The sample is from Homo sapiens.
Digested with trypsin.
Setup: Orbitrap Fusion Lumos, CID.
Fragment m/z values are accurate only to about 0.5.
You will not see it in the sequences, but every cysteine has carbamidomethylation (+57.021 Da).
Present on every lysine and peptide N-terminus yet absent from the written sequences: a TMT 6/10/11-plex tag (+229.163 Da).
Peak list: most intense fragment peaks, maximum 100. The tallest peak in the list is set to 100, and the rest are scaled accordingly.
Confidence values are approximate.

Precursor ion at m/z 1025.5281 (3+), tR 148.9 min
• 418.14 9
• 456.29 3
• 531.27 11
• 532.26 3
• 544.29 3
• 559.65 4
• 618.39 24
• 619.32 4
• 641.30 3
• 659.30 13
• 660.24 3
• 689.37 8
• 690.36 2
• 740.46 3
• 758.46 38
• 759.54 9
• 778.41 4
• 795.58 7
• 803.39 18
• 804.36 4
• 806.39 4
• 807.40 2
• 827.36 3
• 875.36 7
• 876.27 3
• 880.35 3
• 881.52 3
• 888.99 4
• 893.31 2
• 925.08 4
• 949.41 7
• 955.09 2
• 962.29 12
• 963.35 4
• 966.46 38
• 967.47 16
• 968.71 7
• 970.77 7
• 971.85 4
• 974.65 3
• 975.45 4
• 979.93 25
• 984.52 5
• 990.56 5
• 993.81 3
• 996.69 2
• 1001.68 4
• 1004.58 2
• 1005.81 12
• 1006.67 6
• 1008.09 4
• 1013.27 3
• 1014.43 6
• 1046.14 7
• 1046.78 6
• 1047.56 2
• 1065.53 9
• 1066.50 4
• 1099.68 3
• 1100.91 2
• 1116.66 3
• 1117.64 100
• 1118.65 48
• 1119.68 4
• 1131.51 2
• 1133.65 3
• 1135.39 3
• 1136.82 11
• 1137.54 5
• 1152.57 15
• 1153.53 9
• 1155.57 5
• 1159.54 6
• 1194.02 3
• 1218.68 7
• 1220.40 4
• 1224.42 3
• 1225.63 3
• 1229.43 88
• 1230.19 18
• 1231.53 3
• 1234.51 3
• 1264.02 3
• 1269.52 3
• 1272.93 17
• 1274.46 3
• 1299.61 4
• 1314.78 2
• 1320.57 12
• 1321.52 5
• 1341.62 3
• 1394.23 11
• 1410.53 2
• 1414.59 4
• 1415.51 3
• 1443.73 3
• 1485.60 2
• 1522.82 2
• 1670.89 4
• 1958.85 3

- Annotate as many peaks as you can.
  418.14 y3; 531.27 y4; 618.39 y5; 689.37 y6; 803.39 y7; 966.46 y8; 1065.53 y9; 1152.57 y10; 1299.61 y11; 1414.59 y12; 1485.60 y13; 979.93 y17^2; 456.29 b2; 758.46 b5; 1117.64 b8; 795.58 b12^2; 962.29 b15^2; 1005.81 b16^2; 1136.82 b18^2; 1229.43 b20^2; 1272.93 b21^2; 949.41 y8-NH3; 740.46 b5-H2O; 1099.68 b8-H2O; 990.56 a7; 1320.57 b22-H2O^2 or b22-NH3^2; 532.26 y4 iso1; 619.32 y5 iso1; 690.36 y6 iso1; 759.54 b5 iso1; 804.36 y7 iso1; 967.47 y8 iso1; 1066.50 y9 iso1; 1118.65 b8 iso1; 1153.53 y10 iso1; 1415.51 y12 iso1

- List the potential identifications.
  LISSQPYVPVEFADFSVYNASLENR
Posterior probability: 0.99

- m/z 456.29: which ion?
  Assignment for m/z 456.29: b2, i.e. the first 2 residues (LI), charge 1+.

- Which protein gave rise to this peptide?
  Kinesin-like protein KIF13A (KIF13A, Q9H1H9), residues 1543 to 1567.

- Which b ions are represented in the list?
  b2, b5, b8, b12, b15, b16, b18, b20 and b21.

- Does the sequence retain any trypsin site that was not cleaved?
  None were missed.